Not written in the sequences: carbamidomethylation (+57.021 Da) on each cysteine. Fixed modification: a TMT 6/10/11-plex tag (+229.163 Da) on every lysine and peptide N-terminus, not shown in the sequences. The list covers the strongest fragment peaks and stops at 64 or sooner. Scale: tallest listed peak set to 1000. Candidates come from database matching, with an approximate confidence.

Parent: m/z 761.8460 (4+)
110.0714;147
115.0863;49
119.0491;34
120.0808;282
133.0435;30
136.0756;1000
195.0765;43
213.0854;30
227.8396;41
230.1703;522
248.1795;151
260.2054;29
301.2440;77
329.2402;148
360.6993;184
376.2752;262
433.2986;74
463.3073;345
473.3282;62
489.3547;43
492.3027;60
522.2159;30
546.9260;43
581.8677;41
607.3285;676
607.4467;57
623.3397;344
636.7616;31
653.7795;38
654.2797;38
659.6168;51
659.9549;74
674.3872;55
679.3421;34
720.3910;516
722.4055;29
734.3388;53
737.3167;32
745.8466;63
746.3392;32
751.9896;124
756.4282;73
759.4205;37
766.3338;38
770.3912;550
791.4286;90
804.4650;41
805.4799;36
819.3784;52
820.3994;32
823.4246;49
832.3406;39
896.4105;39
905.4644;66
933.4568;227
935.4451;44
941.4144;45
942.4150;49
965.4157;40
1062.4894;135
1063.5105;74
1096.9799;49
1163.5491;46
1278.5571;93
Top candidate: VYDYYETDEFAIAEYNAPCSK with a calcium ion in place of two protons (+37.947 Da); the site is not settled (confidence 0.90)
Protein match: Alpha-2-macroglobulin (A2M, P01023)
Taxon: Homo sapiens
Assigned peaks:
y(1): 376.2752
y(2): 463.3073
y(3): 623.3397
y(4): 720.3910
y(4)^2: 360.6993
y(5): 791.4286
y(6): 905.4644
y(9)^2: 653.7795
y(11)^2: 745.8466
y(12)^2: 819.3784
y(14)^2: 941.4144
b(1): 329.2402
b(2): 492.3027
b(3): 607.3285
b(4): 770.3912
b(5): 933.4568
b(6): 1062.4894
b(7): 1163.5491
a(1): 301.2440
imm F: 120.0808
imm C(cam): 133.0435
imm Y: 136.0756
tag ion: 230.1703
y(9)^2+i: 654.2797

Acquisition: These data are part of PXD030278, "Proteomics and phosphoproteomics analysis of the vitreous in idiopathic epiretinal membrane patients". In terms of species, the sample is from Homo sapiens. Sample conditions: material: vitreous humor. Enzymatic digestion was performed using trypsin. Tandem mass spectra were obtained on Orbitrap Exploris 480 by means of HCD fragmentation.